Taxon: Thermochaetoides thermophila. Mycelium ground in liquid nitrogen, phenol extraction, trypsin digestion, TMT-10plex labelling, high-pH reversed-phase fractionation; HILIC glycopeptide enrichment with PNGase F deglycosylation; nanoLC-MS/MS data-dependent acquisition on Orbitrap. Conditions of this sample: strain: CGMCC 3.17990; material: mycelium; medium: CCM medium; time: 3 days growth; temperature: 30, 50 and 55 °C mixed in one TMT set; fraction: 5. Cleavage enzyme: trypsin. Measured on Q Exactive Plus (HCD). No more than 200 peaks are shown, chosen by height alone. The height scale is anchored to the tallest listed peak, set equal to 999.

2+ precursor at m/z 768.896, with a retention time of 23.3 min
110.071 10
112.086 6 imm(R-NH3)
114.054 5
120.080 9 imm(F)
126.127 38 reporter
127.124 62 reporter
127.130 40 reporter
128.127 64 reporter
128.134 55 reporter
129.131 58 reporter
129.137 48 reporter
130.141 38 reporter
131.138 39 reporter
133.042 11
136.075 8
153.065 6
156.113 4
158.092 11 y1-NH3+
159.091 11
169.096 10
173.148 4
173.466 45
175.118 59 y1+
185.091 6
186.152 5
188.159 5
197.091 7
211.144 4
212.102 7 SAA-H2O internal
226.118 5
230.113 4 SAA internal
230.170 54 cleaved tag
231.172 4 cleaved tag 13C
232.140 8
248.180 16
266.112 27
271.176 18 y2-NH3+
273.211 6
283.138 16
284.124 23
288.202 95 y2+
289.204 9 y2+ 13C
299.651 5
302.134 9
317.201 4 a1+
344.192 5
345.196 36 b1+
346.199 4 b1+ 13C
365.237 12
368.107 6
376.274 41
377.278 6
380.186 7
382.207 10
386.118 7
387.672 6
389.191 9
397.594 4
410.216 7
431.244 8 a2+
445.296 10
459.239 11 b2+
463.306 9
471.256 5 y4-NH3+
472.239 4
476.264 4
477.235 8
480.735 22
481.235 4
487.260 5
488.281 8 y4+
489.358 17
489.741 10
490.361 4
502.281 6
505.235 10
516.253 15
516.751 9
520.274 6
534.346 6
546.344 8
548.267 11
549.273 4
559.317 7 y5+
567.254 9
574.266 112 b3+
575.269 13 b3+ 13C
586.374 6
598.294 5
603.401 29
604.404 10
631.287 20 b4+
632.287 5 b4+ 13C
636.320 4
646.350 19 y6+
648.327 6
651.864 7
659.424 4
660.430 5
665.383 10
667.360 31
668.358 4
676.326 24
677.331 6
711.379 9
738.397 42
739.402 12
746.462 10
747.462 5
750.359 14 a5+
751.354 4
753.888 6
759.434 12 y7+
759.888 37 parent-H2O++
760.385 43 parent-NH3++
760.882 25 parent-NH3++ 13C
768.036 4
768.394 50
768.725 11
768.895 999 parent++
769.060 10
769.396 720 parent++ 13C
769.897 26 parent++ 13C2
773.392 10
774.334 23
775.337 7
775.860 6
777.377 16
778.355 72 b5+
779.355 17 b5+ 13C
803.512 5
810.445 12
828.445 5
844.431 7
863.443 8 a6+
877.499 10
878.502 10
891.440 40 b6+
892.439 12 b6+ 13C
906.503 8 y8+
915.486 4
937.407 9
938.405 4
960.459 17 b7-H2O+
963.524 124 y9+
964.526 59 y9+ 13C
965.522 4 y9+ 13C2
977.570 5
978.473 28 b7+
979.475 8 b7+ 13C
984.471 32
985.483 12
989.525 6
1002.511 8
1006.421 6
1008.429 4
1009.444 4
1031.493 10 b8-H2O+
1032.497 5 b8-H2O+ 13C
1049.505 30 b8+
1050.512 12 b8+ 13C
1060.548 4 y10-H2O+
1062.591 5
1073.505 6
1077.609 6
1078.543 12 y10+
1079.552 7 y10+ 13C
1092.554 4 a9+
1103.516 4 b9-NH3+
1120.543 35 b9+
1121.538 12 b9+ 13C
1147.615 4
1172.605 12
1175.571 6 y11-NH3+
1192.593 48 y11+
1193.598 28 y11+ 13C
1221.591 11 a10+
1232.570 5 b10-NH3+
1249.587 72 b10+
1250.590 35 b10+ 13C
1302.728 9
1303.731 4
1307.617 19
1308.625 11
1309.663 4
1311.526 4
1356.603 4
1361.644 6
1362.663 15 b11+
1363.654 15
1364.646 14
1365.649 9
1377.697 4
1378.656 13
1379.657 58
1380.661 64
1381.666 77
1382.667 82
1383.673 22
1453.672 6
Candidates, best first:
- (tmt)-DNN(deam)GFISAAELR (firm, 99%)
Modifications: a TMT 6/10/11-plex tag on the N-terminus and deamidation on N3 | Formula: C63[13C]4H106N17[15N]O23 | Calculated mass: 1535.7783 Da | Intensity explained: 70% | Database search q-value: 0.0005 | Species: Chaetomium thermophilum | Precursor neutral mass: 1535.777 Da